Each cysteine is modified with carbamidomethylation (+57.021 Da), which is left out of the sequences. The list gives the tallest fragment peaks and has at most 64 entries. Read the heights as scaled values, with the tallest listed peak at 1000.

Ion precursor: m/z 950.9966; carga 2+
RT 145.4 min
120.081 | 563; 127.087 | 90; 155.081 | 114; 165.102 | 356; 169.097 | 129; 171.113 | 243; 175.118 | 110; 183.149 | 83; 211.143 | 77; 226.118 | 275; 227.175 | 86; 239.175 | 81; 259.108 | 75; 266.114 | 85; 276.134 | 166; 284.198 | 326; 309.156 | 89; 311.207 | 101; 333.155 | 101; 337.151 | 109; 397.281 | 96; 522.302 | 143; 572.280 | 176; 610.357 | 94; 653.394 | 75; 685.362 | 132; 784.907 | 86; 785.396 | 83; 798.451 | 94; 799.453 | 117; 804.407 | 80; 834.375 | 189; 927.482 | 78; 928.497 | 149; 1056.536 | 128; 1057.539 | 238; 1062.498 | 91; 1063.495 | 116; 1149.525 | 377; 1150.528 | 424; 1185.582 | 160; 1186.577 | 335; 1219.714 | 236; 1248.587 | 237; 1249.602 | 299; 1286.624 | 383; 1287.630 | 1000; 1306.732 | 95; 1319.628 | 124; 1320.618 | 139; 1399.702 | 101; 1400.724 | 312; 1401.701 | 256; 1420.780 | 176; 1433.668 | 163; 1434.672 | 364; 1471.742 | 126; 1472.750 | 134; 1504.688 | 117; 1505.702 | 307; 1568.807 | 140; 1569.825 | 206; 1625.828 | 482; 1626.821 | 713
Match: AVLLANAVSIDFDYFSR 99%
Mods: none | Chemical formula: C88H133N21O26 | Mass error: +2.9 ppm | Explained intensity: 29% | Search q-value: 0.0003 | Species: Saccharomyces cerevisiae
Ion assignments: [(175.118, "y1"), (572.280, "y4"), (834.375, "y6"), (1062.498, "y8"), (1149.525, "y9"), (1248.587, "y10"), (1319.628, "y11"), (1433.668, "y12"), (1504.688, "y13"), (171.113, "b2"), (284.198, "b3"), (397.281, "b4"), (653.394, "b7"), (120.081, "F immonium"), (1063.495, "y8 isotope"), (1150.528, "y9 isotope"), (1249.602, "y10 isotope")]
Likely also present: FQGPALTEEEIYSLFR (2+), giving b2 276.134, b3 333.155, y4 522.302, y5 685.362, y6 798.451, y8 1056.536, y9 1185.582, y10 1286.624, y11 1399.702

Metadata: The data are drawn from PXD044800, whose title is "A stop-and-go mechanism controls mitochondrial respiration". The sample was taken from Saccharomyces cerevisiae. Mitochondria solubilised in digitonin for blue-native PAGE slices, or in Laemmli buffer for SDS-PAGE sections; in-gel tryptic digestion; nano-LC C18 reversed phase; Orbitrap Exploris 480, positive mode, data-dependent HCD MS/MS, label-free. Recorded for this sample: material: mitochondria. Protease: trypsin. Data acquired on Orbitrap Exploris 480.